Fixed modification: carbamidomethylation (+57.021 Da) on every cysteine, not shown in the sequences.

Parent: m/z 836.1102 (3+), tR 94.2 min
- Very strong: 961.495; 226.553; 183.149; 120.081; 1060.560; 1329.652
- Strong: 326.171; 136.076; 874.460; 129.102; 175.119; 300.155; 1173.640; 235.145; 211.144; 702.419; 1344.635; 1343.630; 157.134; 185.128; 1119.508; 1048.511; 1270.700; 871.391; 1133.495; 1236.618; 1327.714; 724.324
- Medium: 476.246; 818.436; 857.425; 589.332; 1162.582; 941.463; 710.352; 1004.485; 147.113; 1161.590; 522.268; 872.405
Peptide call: IADVYDKINFGPIVSGDLIVSDR
Match probability: 0.99
Other possibilities: none close
Modifications: none | Theoretical neutral mass: 2505.3115 Da | Mass error: -1.1 ppm | Explained intensity: 60% | Cleavages seen: 12 of 22 | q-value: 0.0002 | Protein: adenosylhomocysteine nucleosidase (Ferpe_1039, H9UCA3) | Observed mass: 2505.309 Da
Ions assigned: 120.081 [immonium F], 136.076 [immonium Y], 157.134 [a2], 175.119 [y1], 183.149 [internal PI-28], 185.128 [b2], 211.144 [internal PI], 300.155 [b3], 476.246 [y4], 522.268 [y10-17^2], 589.332 [y5], 702.419 [y6], 857.425 [y8-17], 874.460 [y8], 961.495 [y9], 1060.560 [y10], 1161.590 [y21^2], 1162.582 [b10-17], 1173.640 [y11], 1236.618 [b11], 1270.700 [y12], 1327.714 [y13]

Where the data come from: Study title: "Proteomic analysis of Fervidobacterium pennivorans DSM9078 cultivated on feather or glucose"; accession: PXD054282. In terms of species, the sample is from Fervidobacterium pennivorans DSM 9078. Recorded for this sample: strain: DSM 9078; genome: CP003260. Proteolysis: trypsin. Source instrument: Orbitrap Exploris 480.